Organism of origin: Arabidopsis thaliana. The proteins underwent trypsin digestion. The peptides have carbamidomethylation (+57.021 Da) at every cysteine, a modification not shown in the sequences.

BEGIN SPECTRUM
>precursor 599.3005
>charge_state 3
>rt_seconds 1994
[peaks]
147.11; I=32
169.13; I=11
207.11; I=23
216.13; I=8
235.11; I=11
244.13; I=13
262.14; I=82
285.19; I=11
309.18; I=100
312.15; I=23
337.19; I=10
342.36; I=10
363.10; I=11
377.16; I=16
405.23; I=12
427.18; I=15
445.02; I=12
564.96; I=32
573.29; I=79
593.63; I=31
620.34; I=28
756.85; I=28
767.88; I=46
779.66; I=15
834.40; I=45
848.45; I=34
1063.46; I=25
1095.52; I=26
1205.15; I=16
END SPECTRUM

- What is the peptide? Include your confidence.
  KGVSFTIDCSKPVDDK
How sure: 0.99

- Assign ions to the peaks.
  {"262.14": "y2", "573.29": "y5", "767.88": "b14²⁺", "834.40": "y15²⁺", "848.45": "b8", "147.11": "y1", "593.63": "parent-NH3³⁺", "620.34": "b6", "1095.52": "b10", "1063.46": "y9", "207.11": "internal SF-CO", "312.15": "internal PVD", "377.16": "y3", "427.18": "internal PVDD", "244.13": "y2-H2O", "363.10": "internal DCS", "235.11": "internal SF", "285.19": "b3", "216.13": "internal SK"}

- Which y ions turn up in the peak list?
  y1, y2, y3, y5, y9 and y15.

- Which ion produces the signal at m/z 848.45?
  The ion b8 accounts for m/z 848.45: the first 8 residues (KGVSFTID), charge 1+.

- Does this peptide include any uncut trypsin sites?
  It contains 1, located after K1.